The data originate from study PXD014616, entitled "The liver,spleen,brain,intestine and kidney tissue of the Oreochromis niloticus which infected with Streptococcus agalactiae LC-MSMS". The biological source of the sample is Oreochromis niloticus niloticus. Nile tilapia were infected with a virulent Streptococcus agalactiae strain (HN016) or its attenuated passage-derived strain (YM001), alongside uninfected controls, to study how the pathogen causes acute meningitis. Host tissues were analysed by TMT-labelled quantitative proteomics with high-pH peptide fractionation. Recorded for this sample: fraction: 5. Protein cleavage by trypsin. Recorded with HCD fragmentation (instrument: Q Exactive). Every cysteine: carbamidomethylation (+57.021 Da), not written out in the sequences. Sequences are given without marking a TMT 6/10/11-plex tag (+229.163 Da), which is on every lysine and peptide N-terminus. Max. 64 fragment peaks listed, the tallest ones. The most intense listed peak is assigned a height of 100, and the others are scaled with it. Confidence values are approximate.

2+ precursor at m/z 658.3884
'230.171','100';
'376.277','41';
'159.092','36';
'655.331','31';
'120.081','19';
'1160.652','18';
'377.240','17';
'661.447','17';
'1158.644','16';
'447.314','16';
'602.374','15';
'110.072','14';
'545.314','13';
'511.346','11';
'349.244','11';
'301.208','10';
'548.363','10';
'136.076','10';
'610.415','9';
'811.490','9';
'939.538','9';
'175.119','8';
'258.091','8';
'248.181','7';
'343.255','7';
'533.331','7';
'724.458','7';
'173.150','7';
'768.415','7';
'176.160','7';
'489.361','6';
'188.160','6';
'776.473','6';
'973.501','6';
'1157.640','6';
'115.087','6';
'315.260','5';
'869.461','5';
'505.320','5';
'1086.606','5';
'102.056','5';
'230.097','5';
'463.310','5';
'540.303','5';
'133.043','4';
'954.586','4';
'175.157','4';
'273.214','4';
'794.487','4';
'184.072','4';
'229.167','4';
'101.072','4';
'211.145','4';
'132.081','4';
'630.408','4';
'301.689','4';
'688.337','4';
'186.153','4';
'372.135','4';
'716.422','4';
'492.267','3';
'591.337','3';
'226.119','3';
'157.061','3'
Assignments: 120.081: Imm-F, 136.076: Imm-Y, 230.171: intact tag, 349.244: a1, 376.277: y1, 377.240: b1, 447.314: y2, 540.303: b2, 548.363: y3, 655.331: b3, 661.447: y4, 768.415: b4, 776.473: y5, 869.461: b5, 939.538: y6
Candidates, best first:
* FYDLTAK (99%)
Modified residues: only the fixed ones
Formula: C57[13C]8H100N10[15N]2O16
Mass error: +2.5 ppm
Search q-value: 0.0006
Neutral mass: 1314.762 Da
Order not shown by the fragments: none
Looks chimeric with: APLVNSWPCNPEK [z=3] - 505.320: y2, 511.346: b3, 602.374: y3, 610.415: b4, 724.458: b5, 811.490: b6, 973.501: y6